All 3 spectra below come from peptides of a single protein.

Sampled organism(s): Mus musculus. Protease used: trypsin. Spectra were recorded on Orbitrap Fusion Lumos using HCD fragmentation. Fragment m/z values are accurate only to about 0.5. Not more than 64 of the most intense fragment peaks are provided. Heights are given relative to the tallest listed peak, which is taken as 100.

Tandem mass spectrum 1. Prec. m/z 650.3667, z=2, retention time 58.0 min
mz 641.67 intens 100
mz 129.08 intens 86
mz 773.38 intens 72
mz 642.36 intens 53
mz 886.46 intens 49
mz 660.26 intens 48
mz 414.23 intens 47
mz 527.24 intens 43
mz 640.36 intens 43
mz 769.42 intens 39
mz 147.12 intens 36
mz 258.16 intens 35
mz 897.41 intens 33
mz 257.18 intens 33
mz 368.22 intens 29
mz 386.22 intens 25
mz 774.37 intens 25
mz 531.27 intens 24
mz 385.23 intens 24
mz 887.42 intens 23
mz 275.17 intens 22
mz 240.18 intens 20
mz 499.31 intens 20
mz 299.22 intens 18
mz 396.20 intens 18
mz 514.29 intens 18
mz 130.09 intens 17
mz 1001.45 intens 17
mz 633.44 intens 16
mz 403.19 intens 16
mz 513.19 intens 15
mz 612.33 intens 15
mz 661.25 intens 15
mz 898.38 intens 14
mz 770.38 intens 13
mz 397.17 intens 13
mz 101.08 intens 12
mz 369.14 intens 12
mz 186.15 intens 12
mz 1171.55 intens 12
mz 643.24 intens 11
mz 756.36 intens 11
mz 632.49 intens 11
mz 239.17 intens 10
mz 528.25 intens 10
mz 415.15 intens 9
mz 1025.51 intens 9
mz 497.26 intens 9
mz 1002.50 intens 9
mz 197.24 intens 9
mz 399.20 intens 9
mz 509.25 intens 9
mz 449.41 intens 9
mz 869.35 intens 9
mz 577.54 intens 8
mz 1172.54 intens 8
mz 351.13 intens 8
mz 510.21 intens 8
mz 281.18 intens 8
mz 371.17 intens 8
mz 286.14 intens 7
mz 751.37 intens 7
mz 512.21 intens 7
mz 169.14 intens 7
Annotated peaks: 101.08: a_1; 129.08: y_1-H2O; 147.12: y_1; 169.14: b_2-NH3; 186.15: b_2; 257.18: y_2-H2O; 258.16: y_2-NH3; 275.17: y_2; 281.18: b_3-H2O; 299.22: b_3; 385.23: y_3-H2O or b_7++; 386.22: a_4 or y_3-NH3; 396.20: b_4-H2O; 403.19: y_3; 414.23: b_4; 415.15: b_4 isotope; 449.41: b_8++; 499.31: a_5; 509.25: b_5-H2O; 513.19: y_4-H2O or b_9++; 514.29: y_4-NH3; 527.24: b_5; 528.25: b_5 isotope; 531.27: y_4; 612.33: a_6; 640.36: b_6; 641.67: parent-H2O++; 660.26: y_5; 661.25: y_5 isotope; 751.37: b_7-H2O; 756.36: y_6-NH3; 769.42: b_7; 770.38: b_7 isotope; 773.38: y_6; 774.37: y_6 isotope; 886.46: y_7; 887.42: y_7 isotope; 897.41: b_8; 898.38: b_8 isotope; 1001.45: y_8; 1002.50: y_8 isotope; 1025.51: b_9; 1171.55: y_10; 1172.54: y_10 isotope
Peptide: KGLDIIEQQQK [very high]

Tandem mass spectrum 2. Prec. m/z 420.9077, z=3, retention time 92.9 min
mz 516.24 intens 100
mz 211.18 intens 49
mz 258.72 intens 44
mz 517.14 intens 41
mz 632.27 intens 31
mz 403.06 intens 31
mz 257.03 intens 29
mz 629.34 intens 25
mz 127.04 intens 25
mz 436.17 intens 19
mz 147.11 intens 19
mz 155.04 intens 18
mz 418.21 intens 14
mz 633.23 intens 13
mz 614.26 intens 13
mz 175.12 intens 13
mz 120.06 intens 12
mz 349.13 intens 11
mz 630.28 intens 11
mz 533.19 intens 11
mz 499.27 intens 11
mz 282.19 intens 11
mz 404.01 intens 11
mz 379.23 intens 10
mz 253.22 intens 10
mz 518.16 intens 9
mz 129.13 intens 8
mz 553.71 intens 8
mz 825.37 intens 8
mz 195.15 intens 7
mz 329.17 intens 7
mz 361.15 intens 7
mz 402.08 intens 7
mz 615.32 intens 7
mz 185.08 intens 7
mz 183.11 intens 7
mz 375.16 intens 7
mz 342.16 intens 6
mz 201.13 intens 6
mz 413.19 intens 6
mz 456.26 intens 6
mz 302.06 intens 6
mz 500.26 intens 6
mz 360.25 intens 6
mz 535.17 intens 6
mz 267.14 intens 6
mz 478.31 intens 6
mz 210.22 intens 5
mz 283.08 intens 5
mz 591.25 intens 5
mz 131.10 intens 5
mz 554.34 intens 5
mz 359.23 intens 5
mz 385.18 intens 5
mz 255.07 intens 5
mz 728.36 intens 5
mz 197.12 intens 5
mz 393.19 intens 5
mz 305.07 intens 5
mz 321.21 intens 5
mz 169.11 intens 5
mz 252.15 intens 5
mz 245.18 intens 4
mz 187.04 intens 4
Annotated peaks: 120.06: immonium F; 127.04: a_2; 155.04: b_2; 175.12: y_1; 252.15: b_3; 267.14: b_6++; 305.07: y_2-NH3; 349.13: b_4; 418.21: b_5-H2O; 436.17: b_5; 499.27: y_4-NH3; 516.24: y_4; 517.14: y_4 isotope; 533.19: b_6; 553.71: y_10++; 614.26: b_7-H2O; 615.32: b_7-H2O isotope; 629.34: y_5; 630.28: y_5 isotope; 632.27: b_7; 633.23: b_7 isotope; 728.36: y_6; 825.37: y_7
Peptide: GPPPSPVLPPFR [very high]

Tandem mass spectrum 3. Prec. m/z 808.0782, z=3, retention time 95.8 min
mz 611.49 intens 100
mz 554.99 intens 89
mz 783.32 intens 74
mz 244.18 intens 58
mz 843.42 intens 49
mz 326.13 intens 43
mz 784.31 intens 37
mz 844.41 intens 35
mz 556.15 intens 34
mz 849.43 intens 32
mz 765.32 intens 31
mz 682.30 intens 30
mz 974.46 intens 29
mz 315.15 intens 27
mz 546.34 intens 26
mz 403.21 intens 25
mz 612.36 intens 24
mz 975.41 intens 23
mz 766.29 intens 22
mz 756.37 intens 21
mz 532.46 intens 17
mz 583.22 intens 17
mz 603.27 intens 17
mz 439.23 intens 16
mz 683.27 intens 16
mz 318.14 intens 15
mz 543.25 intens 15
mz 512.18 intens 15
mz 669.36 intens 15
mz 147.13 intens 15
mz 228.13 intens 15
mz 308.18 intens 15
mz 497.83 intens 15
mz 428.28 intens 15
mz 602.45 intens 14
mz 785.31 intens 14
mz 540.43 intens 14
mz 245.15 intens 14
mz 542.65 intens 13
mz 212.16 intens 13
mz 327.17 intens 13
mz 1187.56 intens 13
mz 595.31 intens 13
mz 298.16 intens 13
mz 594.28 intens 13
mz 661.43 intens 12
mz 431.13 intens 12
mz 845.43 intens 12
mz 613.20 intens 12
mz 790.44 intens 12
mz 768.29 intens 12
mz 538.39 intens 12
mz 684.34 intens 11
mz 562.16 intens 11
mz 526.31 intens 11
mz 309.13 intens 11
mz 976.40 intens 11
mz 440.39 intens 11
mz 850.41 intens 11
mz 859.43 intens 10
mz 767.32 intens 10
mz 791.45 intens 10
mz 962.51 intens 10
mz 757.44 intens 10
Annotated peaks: 147.13: y_1; 244.18: y_2; 298.16: y_3-NH3; 308.18: b_3; 315.15: y_3; 428.28: y_4; 497.83: b_9++; 554.99: b_10++; 583.22: b_5; 602.45: b_11-H2O++; 611.49: b_11++; 669.36: y_6; 682.30: b_6; 683.27: b_6 isotope; 756.37: y_7; 757.44: y_7 isotope; 765.32: b_7-H2O; 783.32: b_7; 784.31: b_7 isotope; 790.44: b_14++; 843.42: y_8; 974.46: y_9
Peptide: VAHC[+57.0215]DVTPNNLVQMSSIQLAPK [very high]

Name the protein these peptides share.
SPOC domain-containing protein 1 (Spocd1, B1ASB6).

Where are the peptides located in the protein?
GPPPSPVLPPFR (90-101), VAHCDVTPNNLVQMSSIQLAPK (484-505), KGLDIIEQQQK (517-527).

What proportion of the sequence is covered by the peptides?
covered=45; length=1015 residues; coverage=4%